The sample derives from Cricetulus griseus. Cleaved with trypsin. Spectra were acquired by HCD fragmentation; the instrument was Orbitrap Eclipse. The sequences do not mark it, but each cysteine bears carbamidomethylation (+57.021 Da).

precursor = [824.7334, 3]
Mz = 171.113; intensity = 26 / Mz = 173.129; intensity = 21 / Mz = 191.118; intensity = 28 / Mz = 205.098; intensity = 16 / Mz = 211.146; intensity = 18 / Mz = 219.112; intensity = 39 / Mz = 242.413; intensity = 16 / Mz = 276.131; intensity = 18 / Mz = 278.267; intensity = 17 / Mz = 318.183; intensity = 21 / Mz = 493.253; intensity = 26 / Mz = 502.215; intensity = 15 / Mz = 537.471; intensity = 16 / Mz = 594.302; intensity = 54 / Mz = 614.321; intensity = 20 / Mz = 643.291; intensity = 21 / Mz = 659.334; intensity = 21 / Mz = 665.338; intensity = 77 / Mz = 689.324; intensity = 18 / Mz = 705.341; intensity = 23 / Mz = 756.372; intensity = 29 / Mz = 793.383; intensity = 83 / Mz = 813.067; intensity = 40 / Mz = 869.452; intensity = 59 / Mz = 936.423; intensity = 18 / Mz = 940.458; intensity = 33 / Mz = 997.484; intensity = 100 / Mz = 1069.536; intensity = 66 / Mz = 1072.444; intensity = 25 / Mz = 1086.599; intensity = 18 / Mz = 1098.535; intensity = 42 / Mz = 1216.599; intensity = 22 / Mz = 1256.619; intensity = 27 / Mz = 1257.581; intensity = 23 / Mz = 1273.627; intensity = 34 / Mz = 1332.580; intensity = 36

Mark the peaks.
  493.253 y4
  594.302 y5 +T
  665.338 y6 +A
  793.383 y7 +Q
  940.458 y8 +F
  997.484 y9 +G
  1098.535 y10 +T
  1256.619 y12 +GT
  643.291 b6
  756.372 b7 +L
  869.452 b8 +L
  1069.536 b10 +EA
  1216.599 b11 +F
  1273.627 b12 +G
  191.118 internal AF-CO
  205.098 internal FG
  219.112 internal AF

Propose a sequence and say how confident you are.
GVDYHALLEAFGTTGFQATNFGR
Probability: 99%

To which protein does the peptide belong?
Deoxyhypusine synthase (Dhps, G3HCV7), residues 39 to 61.

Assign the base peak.
The ion at m/z 997.484 is y9, corresponding to the last 9 residues (GFQATNFGR), charge 1+.